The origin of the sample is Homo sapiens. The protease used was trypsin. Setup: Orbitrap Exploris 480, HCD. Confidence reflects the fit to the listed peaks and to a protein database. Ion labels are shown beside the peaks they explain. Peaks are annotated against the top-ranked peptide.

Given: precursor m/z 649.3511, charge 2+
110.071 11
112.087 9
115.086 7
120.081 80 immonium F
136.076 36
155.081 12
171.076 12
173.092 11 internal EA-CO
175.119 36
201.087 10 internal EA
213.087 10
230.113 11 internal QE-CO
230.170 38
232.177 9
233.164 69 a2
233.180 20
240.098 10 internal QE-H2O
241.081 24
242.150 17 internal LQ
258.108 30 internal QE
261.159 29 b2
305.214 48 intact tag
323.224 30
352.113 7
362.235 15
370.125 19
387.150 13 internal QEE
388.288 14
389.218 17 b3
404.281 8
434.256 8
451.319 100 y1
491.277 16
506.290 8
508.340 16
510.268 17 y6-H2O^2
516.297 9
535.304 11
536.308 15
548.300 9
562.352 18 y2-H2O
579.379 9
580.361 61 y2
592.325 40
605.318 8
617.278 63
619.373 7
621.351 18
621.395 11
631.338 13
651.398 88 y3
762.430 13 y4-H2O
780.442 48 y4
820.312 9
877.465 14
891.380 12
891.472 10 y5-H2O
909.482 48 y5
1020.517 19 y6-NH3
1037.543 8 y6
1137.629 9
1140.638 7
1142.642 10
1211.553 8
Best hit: FLQEEAEK(tmtpro)
Certainty: 99%
Could also be: none found
Modified residues: a TMTpro tag on K8 | Source protein: Plectin (PLEC, Q15149) | Position in protein: 2402-2409 | Protein's organism: Homo sapiens | Stretches of unproven order: F1-L2